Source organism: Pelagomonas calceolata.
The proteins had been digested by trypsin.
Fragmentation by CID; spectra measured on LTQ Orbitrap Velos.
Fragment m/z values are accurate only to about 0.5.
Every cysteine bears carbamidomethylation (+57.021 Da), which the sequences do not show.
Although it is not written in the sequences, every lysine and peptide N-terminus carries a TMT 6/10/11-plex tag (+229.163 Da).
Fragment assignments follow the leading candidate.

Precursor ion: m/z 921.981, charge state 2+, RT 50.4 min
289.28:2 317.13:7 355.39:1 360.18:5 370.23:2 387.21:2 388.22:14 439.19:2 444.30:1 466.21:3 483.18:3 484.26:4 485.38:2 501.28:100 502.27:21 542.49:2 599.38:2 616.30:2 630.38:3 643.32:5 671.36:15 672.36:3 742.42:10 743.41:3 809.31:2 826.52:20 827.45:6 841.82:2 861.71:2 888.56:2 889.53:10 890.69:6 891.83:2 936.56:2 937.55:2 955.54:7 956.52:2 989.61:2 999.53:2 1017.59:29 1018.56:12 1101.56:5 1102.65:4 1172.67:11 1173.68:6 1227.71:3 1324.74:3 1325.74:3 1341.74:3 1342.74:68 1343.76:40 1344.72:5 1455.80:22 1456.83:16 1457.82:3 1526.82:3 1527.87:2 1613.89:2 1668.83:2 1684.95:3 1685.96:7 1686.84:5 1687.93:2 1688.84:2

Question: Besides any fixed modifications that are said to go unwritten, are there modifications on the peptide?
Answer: No, there is none to report.

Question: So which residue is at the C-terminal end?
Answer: Arginine (R).

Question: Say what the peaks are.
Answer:
501.28: y(5)
1342.74: b(11)
1343.76: b(11) M+1
1017.59: b(8)
1455.80: y(14)
502.27: y(5) M+1
826.52: y(8)
1456.83: y(14) M+1
671.36: b(5)
388.22: b(2)
1018.56: b(8) M+1
1172.67: y(11)
889.53: b(7)
742.42: b(6)
317.13: b(1)
890.69: b(7) M+1
827.45: y(8) M+1
1173.68: y(11) M+1
1101.56: y(10)
360.18: a(2)
643.32: a(5)
484.26: y(5)-NH3
1102.65: y(10) M+1
1341.74: y(13)-NH3
1325.74: b(11)-NH3
1324.74: b(11)-H2O
1526.82: y(15)
672.36: b(5) M+1
1227.71: b(10)
743.41: b(6) M+1
616.30: y(6)
936.56: y(9)-H2O
1527.87: y(15) M+1
989.61: a(8)
370.23: b(2)-H2O
999.53: b(8)-H2O
289.28: a(1)
1668.83: b(15)
444.30: y(4)

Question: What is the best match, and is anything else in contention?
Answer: SAPGEAFQPLDGPATR
Assignment confidence: high
Also possible: none

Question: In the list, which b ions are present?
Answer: b1, b2, b5, b6, b7, b8, b10, b11 and b15.

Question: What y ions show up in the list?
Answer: y4, y5, y6, y8, y10, y11, y14 and y15.

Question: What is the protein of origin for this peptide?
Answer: Uncharacterized protein (PCAL00307_LOCUS5333, A0A7S3ZPK2), residues 309 to 324.

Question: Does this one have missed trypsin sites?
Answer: No, none.